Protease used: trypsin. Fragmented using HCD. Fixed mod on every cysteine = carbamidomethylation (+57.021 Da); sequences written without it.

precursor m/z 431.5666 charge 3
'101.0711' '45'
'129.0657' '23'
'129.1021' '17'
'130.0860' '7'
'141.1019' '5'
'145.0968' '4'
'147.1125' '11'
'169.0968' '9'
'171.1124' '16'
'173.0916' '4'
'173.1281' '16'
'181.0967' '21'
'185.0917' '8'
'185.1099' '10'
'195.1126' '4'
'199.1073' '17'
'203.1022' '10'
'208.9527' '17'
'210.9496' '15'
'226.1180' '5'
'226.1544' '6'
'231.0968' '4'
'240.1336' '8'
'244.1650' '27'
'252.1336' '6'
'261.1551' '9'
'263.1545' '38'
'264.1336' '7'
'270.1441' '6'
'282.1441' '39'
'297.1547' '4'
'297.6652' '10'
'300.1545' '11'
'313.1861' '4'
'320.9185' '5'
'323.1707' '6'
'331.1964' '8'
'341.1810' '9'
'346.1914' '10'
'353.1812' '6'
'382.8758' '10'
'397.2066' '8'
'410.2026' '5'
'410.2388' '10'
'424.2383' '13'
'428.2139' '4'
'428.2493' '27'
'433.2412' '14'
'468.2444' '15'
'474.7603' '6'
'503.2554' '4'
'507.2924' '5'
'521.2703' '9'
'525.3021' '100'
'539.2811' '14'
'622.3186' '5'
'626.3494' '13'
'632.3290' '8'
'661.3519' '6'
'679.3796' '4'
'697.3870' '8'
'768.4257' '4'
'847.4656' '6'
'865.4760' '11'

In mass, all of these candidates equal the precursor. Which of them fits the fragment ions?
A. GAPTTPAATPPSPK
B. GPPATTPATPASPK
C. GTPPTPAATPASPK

Best fit: A
Ion types: b and y; matched: 14 for A, 7 for B and 5 for C.

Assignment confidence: high, 99%
Fragment annotation:
ion	m/z
a2	101.0711
b2	129.0657
y1-H2O	129.1021
y1-NH3	130.0860
internal AP-CO	141.1019
internal AT-CO	145.0968
y1	147.1125
internal AP	169.0968
internal PT-CO	171.1124
internal AT	173.0916
internal PT-H2O	181.0967
internal PS	185.0917
internal PP	195.1126
internal PT	199.1073
internal TT	203.1022
b3	226.1180
y2-H2O	226.1544
internal PAA	240.1336
y2	244.1650
internal APT-H2O	252.1336
y5²⁺	263.1545
internal PPS-H2O	264.1336
internal APT	270.1441
internal PPS	282.1441
internal PTT	300.1545
y3-H2O	313.1861
y3	331.1964
internal TPAA	341.1810
internal PTTP	397.2066
b5-H2O	410.2026
y4-H2O	410.2388
y9-H2O²⁺	424.2383
b5	428.2139
y4	428.2493
y9²⁺	433.2412
internal PTTPA	468.2444
y10-H2O²⁺	474.7603
y5-H2O	507.2924
y5	525.3021
internal PTTPAA	539.2811
y6	626.3494
y7-H2O	679.3796
y7	697.3870
y8	768.4257
y9-H2O	847.4656
y9	865.4760